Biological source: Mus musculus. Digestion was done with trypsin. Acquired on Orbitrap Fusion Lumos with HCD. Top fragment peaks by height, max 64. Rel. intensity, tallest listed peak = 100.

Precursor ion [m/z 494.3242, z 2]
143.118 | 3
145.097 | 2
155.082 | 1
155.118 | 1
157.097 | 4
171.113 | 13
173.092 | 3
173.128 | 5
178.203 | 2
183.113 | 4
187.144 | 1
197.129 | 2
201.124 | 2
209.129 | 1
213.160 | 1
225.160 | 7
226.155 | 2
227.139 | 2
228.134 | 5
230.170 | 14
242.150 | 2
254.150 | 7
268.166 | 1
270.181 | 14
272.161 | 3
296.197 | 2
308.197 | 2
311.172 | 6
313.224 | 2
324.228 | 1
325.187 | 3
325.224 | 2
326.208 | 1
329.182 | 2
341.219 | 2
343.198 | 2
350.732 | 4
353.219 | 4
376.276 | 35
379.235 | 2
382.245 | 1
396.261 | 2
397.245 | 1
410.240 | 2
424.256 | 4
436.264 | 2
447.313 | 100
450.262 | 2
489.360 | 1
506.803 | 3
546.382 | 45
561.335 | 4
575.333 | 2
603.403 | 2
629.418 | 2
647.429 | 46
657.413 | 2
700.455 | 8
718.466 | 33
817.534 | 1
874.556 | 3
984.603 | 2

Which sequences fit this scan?
LGVATVAK[TMT6plex]
ID confidence: 99%

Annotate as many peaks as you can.
447.313 y2; 647.429 y4; 546.382 y3; 376.276 y1; 718.466 y5; 230.170 intact tag; 270.181 b3; 171.113 b2; 700.455 y5-H2O; 254.150 internal VAT-H2O; 173.128 internal TV-CO; 228.134 internal GVA; 424.256 b5-H2O; 183.113 internal TV-H2O; 350.732 y5-H2O++; 157.097 internal GV; 143.118 a2; 272.161 internal VAT; 173.092 internal AT; 874.556 y7; 629.418 y4-H2O; 313.224 a4; 201.124 internal TV; 343.198 internal ATVA; 341.219 b4; 329.182 internal GVAT; 145.097 internal AT-CO; 155.082 internal AT-H2O; 817.534 y6

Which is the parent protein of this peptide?
Paxillin (Pxn, Q8VI36), residues 348 to 355.

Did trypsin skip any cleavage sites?
No.